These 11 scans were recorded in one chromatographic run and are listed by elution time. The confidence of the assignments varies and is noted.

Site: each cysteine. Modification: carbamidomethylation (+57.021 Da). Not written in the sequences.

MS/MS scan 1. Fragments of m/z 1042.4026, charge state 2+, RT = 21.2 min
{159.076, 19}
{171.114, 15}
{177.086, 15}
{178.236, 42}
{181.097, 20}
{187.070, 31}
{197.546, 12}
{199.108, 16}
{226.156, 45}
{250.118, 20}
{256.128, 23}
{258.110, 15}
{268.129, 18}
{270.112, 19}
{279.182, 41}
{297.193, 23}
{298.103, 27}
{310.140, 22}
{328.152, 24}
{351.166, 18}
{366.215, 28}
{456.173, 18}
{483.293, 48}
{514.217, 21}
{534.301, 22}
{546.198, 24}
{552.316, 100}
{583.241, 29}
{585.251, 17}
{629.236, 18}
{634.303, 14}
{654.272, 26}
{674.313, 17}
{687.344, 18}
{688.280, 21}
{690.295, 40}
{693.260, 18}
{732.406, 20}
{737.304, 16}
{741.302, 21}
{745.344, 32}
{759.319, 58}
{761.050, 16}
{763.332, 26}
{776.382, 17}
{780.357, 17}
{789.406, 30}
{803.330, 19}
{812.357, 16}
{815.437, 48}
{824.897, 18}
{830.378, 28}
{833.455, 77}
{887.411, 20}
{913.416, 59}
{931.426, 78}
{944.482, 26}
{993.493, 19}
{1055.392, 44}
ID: KPASVS[Phospho]PTT[Phospho]PTS[Phospho]PTEGEAS
Confidence: 45%
Not ruled out: KPASVS[Phospho]PT[Phospho]TPTS[Phospho]PTEGEAS 35%
Same sequence; the site is what is uncertain.
Fragment annotation for the first candidate:
177.09: y(2)
690.30: y(7)
1055.39: y(10)
226.16: b(2)
297.19: b(3)
483.29: b(5)
159.08: y(2)-18
759.32: y(8)-98
279.18: b(3)-18
366.22: b(4)-18
552.32: b(6)-98
830.38: b(8)-18
931.43: b(9)-98
256.13: internal PAS
258.11: internal GEA
310.14: internal PTE-18
328.15: internal PTE
514.22: internal PTEGE
585.25: internal PTEGEA

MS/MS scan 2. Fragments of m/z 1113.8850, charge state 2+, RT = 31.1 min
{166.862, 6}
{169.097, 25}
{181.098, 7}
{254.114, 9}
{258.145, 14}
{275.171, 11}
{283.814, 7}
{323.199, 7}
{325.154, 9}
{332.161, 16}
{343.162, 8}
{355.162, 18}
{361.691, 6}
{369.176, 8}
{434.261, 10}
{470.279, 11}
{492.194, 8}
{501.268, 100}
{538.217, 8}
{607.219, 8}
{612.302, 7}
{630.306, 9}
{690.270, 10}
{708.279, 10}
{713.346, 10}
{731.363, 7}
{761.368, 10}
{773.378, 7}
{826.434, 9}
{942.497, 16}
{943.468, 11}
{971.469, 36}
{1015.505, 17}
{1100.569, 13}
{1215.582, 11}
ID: unknown

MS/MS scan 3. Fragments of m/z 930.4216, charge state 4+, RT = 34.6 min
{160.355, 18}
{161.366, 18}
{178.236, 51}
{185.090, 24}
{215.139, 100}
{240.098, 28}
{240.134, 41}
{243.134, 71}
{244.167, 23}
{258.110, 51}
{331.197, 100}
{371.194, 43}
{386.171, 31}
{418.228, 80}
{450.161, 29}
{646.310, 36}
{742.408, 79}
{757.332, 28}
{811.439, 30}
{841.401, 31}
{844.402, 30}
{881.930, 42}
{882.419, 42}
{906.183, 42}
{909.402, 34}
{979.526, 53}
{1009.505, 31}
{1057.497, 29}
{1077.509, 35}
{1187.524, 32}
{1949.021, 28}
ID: LEQEQEGEKDIATEKPGS[Phospho]PVKST[Phospho]PAS[Phospho]PVQSPSK
Confidence: 30%
Not ruled out: LEQEQEGEKDIATEKPGS[Phospho]PVKS[Phospho]TPAS[Phospho]PVQSPSK 15%; LEQEQEGEKDIATEKPGSPVKS[Phospho]T[Phospho]PAS[Phospho]PVQSPSK 15%; LEQEQEGEKDIAT[Phospho]EKPGS[Phospho]PVKSTPAS[Phospho]PVQSPSK 10%
Same sequence; the site is what is uncertain.
Fragment annotation for the first candidate:
331.20: y(3)
418.23: y(4)
742.41: y(7)
909.40: y(8)
1077.51: y(10)
243.13: b(2)
371.19: b(3)
757.33: b(6)
811.44: y(8)-98
979.53: y(10)-98
215.14: a(2)
185.09: internal SP
240.10: internal EQ-18
258.11: internal EQ

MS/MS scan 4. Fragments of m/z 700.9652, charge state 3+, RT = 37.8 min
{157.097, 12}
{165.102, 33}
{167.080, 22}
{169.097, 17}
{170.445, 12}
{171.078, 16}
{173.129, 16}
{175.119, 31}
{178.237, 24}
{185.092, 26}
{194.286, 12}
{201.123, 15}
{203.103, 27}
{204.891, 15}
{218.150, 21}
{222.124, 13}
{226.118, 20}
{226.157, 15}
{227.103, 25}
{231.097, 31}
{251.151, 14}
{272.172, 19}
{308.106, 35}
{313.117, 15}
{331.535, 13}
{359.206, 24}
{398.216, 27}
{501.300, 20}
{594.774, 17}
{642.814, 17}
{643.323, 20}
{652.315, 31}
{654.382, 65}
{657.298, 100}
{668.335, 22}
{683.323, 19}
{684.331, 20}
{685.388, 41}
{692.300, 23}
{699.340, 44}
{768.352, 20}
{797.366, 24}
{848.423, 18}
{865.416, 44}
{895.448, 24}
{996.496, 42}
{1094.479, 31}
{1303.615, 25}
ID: TEMDKSPFNSPS[Phospho]PQDSPR isolated at M+1
Confidence: 85%
PTMs: phosphorylation on S12; Residues the ladder does not order: T1-E2, M3-S6, P7-S12, P13-D15
Fragment annotation:
175.12: y(1)
272.17: y(2)
359.21: y(3)
699.34: y(6)
231.10: b(2)
692.30: b(6)
768.35: y(7)-98
865.42: y(8)-98
203.10: a(2)

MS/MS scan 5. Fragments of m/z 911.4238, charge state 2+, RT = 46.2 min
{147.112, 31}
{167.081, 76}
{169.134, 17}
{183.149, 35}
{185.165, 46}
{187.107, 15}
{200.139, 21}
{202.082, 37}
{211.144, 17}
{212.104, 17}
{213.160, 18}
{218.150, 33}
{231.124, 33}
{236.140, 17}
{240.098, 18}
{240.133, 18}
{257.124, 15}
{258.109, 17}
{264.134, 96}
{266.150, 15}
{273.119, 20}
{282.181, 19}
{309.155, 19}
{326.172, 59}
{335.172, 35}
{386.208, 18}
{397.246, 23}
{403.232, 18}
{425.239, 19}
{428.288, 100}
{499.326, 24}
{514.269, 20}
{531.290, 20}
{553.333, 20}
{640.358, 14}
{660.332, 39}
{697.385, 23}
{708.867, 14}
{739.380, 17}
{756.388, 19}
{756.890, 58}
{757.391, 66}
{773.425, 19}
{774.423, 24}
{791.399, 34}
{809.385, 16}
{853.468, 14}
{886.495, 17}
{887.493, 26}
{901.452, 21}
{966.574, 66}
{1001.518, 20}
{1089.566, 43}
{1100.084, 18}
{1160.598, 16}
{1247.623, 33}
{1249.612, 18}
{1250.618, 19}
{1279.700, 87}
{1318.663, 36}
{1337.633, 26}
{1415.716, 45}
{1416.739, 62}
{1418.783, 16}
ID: AAS[Phospho]PPASASDLIEQQQK isolated at M+1
Confidence: 80%
Not ruled out: AASPPAS[Phospho]ASDLIEQQQK isolated at M+1 5%
Same sequence; the site is what is uncertain.
Fragment annotation for the first candidate:
147.11: y(1)
403.23: y(3)
531.29: y(4)
660.33: y(5)
773.43: y(6)
886.50: y(7)
1001.52: y(8)
756.39: y(14)^2
386.21: y(3)-17
514.27: y(4)-17
212.10: b(3)-98
309.16: b(4)-98
756.89: y(14)^2 M+1
757.39: y(14)^2 M+2
774.42: y(6) M+1
887.49: y(7) M+1

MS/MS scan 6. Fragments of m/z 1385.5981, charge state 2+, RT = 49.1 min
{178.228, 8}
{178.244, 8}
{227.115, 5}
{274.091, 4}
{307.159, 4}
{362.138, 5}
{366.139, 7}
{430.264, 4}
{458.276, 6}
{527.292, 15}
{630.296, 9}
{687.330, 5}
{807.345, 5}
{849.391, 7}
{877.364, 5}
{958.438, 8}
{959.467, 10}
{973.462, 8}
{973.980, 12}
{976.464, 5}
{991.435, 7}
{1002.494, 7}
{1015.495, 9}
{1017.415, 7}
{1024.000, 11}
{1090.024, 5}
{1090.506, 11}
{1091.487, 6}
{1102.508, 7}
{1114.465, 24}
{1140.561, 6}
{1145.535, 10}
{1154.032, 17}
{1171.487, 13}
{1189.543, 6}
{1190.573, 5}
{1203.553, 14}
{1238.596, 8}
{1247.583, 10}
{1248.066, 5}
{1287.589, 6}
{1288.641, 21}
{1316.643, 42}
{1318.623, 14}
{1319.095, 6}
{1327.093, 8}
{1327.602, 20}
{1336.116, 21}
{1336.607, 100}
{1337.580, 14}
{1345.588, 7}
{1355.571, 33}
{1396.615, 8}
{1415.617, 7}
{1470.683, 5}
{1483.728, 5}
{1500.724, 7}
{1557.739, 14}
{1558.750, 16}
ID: SRTLSQSSES[Phospho]GTLPSGPPGHTMEVSC isolated at M+1
Confidence: 40%
Not ruled out: SRTLSQSSESGT[Phospho]LPSGPPGHTMEVSC isolated at M+1 25%; SRTLS[Phospho]QSSESGTLPSGPPGHTMEVSC isolated at M+1 10%
Same sequence; the site is what is uncertain.
Fragment annotation for the first candidate:
1017.42: y(9)
1114.47: y(10)
1171.49: y(11)
1355.57: y(13)
458.28: b(4)
976.46: b(9)
227.12: b(2)-17
527.29: b(5)-18
1102.51: b(11)-98
1203.55: b(12)-98
1316.64: b(13)-98
1396.62: b(13)-18
1500.72: b(15)-98
1557.74: b(16)-98
973.46: b(20)-98^2
1024.00: b(21)-98^2
1154.03: b(23)-98^2
1336.12: precursor-98^2
362.14: internal TME
1336.61: precursor-98^2 M+1
1558.75: b(16)-98 M+1

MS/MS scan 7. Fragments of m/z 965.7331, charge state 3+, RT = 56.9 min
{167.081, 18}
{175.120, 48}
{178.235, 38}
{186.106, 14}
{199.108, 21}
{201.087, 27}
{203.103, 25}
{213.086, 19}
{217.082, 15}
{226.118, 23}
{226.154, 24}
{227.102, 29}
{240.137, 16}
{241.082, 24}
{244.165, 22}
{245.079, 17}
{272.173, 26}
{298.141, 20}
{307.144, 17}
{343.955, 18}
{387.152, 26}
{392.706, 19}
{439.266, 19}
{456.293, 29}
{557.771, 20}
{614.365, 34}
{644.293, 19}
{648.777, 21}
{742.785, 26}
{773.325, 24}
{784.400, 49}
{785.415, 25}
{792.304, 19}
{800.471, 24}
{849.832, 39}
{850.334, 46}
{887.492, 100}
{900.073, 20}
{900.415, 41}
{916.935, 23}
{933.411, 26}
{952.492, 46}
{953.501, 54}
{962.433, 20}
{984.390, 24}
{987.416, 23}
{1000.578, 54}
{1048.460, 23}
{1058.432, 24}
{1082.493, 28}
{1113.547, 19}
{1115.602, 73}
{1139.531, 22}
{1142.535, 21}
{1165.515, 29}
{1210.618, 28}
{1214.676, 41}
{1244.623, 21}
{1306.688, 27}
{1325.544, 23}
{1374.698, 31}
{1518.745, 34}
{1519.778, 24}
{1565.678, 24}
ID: T[Phospho]EAMTRDSS[Phospho]DEHCVDISSVGTPLAR isolated at M+1
Confidence: 35%
Not ruled out: T[Phospho]EAMTRDS[Phospho]SDEHCVDISSVGTPLAR isolated at M+1 30%; T[Phospho]EAMT[Phospho]RDSSDEHCVDISSVGTPLAR isolated at M+1 20%
Same sequence; the site is what is uncertain.
Fragment annotation for the first candidate:
175.12: y(1)
456.29: y(4)
614.37: y(6)
800.47: y(8)
887.49: y(9)
1000.58: y(10)
1115.60: y(11)
1214.68: y(12)
1374.70: y(13)
439.27: y(4)-17
1142.54: y(21)-98^2
213.09: b(2)-98

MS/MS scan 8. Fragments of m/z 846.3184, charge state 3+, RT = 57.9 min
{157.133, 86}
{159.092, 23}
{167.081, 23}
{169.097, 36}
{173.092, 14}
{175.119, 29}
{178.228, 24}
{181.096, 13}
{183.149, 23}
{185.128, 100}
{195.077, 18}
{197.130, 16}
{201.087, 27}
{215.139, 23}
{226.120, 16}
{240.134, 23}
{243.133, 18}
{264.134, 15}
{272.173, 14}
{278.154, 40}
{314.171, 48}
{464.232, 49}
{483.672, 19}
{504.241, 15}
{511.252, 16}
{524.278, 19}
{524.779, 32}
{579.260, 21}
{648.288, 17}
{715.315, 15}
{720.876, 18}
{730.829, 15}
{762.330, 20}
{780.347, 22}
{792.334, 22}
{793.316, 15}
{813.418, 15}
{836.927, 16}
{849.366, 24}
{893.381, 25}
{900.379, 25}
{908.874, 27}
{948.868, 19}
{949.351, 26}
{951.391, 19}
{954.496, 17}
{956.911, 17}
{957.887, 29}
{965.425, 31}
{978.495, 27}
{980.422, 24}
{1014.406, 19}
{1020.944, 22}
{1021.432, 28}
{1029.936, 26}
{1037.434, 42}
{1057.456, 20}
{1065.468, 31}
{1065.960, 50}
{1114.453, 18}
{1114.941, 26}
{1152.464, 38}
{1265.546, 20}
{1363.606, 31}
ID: IAELEEERS[Phospho]QGS[Phospho]TSNS[Phospho]DWMK
Confidence: 35%
Not ruled out: IAELEEERS[Phospho]QGS[Phospho]TS[Phospho]NSDWMK 15%; IAELEEERS[Phospho]QGST[Phospho]SNS[Phospho]DWMK 10%; IAELEEERSQGS[Phospho]T[Phospho]SNS[Phospho]DWMK 10%
Same sequence; the site is what is uncertain.
Fragment annotation for the first candidate:
278.15: y(2)
464.23: y(3)
579.26: y(4)
185.13: b(2)
314.17: b(3)
1265.55: b(10)
648.29: y(5)-98
762.33: y(6)-98
157.13: a(2)
159.09: imm. W

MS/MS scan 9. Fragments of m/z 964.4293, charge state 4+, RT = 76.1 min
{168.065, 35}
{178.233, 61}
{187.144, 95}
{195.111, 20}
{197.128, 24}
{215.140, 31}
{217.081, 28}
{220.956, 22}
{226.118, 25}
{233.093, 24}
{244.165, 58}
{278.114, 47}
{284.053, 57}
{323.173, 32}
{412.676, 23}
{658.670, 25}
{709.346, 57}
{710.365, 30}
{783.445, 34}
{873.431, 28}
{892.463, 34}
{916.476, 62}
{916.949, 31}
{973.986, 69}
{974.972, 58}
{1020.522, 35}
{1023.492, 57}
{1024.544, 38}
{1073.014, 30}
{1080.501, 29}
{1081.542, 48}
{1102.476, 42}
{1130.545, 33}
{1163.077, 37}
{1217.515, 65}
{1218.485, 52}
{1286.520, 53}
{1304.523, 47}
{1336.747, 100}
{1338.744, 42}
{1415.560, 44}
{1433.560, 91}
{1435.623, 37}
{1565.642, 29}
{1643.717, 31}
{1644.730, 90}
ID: TLLDHEYDDDSEYNVDSYNMPVKDVDKELS[Phospho]PK isolated at M+1
Confidence: 85%
PTMs: phosphorylation on S30; Residues the ladder does not order: T1-L2, L3-E6, Y7-D9, Y13-S30, P31-K32
Fragment annotation:
244.17: y(2)
215.14: b(2)
709.35: b(6)
1102.48: b(9)
1217.52: b(10)
1304.52: b(11)
1433.56: b(12)
1336.75: y(12)-98
916.48: y(16)-98^2
973.99: y(17)-98^2
197.13: b(2)-18
1286.52: b(11)-18
1415.56: b(12)-18
187.14: a(2)
217.08: internal SE
278.11: internal YN

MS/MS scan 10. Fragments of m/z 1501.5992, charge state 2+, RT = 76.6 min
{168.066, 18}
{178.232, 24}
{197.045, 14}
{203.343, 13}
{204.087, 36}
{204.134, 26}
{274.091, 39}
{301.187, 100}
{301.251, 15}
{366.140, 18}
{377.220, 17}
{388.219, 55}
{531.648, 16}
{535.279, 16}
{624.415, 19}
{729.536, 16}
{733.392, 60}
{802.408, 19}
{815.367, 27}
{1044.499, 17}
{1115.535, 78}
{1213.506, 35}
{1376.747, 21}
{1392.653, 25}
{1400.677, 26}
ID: GY[Phospho]S[Phospho]YFTGSSPPLSPSTPSES[Phospho]PTFSPGK
Confidence: 55%
Not ruled out: GYS[Phospho]YFTGSSPPLS[Phospho]PSTPS[Phospho]ESPTFSPGK 10%; GYS[Phospho]YFTGSS[Phospho]PPLSPSTPS[Phospho]ESPTFSPGK 5%; GY[Phospho]SYFTGSSPPLS[Phospho]PSTPS[Phospho]ESPTFSPGK 5%
Same sequence; the site is what is uncertain.
Fragment annotation for the first candidate:
204.13: y(2)
301.19: y(3)
388.22: y(4)
535.28: y(5)
733.39: y(7)
1213.51: y(11)
802.41: y(8)-98
1115.54: y(11)-98
1400.68: y(14)-98

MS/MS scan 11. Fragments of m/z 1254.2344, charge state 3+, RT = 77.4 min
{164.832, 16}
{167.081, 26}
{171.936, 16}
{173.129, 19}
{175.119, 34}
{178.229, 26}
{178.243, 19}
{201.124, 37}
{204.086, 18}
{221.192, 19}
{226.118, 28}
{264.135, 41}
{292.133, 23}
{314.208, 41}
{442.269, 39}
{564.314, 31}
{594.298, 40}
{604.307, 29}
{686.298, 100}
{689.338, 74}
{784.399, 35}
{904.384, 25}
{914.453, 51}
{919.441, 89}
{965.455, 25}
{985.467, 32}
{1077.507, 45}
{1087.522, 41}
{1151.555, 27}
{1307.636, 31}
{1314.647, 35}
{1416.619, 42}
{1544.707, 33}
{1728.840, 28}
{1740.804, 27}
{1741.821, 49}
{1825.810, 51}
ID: RPYTGNPQYTYNNWS[Phospho]PPVQSNETSNGYFLER isolated at M+1
Confidence: 50%
Not ruled out: RPYTGNPQYT[Phospho]YNNWSPPVQSNETSNGYFLER isolated at M+1 15%; RPYTGNPQYTY[Phospho]NNWSPPVQSNETSNGYFLER isolated at M+1 15%
Same sequence; the site is what is uncertain.
Fragment annotation for the first candidate:
175.12: y(1)
564.31: y(4)
784.40: y(6)
985.47: y(8)
1416.62: y(12)
1544.71: y(13)
1740.80: y(15)
919.44: y(16)^2
689.34: b(6)
914.45: b(8)
1077.51: b(9)
1741.82: y(15) M+1

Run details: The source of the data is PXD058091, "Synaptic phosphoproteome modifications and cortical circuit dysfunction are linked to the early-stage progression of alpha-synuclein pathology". Species sampled: Mus musculus. Experimental condition: strain: C57; material: sensorimotor cortex homogenate; treatment: monomeric alpha-synuclein (control); time: 3 months post-injection; extract: phosphopeptide enrichment (PolyMAC). enzyme=trypsin. The peptide ions were fragmented by HCD; the mass spectrometer was Orbitrap Fusion Lumos.